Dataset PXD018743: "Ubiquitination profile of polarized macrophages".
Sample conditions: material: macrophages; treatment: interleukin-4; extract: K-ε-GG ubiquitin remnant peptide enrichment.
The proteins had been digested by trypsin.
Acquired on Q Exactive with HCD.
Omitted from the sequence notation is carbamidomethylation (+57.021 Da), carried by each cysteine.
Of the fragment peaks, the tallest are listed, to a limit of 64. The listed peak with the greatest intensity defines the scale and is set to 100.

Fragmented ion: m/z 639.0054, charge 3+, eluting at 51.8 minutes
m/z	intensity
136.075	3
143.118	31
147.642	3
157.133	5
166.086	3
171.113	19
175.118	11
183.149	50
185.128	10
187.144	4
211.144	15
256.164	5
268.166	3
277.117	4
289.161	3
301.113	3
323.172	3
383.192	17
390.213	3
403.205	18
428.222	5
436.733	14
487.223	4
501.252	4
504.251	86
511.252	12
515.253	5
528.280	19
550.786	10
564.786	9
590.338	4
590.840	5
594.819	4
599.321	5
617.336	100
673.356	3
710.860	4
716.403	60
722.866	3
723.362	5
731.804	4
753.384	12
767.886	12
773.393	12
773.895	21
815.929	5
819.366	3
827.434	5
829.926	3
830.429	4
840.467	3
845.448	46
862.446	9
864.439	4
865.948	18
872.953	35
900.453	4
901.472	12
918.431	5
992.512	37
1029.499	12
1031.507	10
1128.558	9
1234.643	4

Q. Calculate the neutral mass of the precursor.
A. The m/z less the proton mass (1.00728), all multiplied by 3, is 1913.994 Da.

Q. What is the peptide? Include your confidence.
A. VAPIGDQK[GG]FEVITNNR
Conf.: 0.99
Also possible: none found

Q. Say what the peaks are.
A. [(617.336, "y5"), (504.251, "y4"), (716.403, "y6"), (183.149, "internal-PI-CO"), (845.448, "y7"), (992.512, "y8"), (872.953, "y14^2"), (143.118, "a2"), (171.113, "b2"), (403.205, "y3"), (383.192, "internal-PIGD"), (211.144, "internal-PI"), (753.384, "internal-PIGDQK[GG]"), (511.252, "internal-PIGDQ"), (767.886, "y12^2"), (175.118, "y1"), (862.446, "b15-NH3^2"), (599.321, "y5-H2O"), (827.434, "y7-H2O"), (487.223, "y4-NH3"), (277.117, "internal-FE"), (1234.643, "y9"), (864.439, "y14-NH3^2"), (268.166, "b3"), (301.113, "internal-GDQ"), (390.213, "internal-K[GG]F"), (289.161, "y2")]

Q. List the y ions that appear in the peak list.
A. y1, y2, y3, y4, y5, y6, y7, y8, y9, y12 and y14.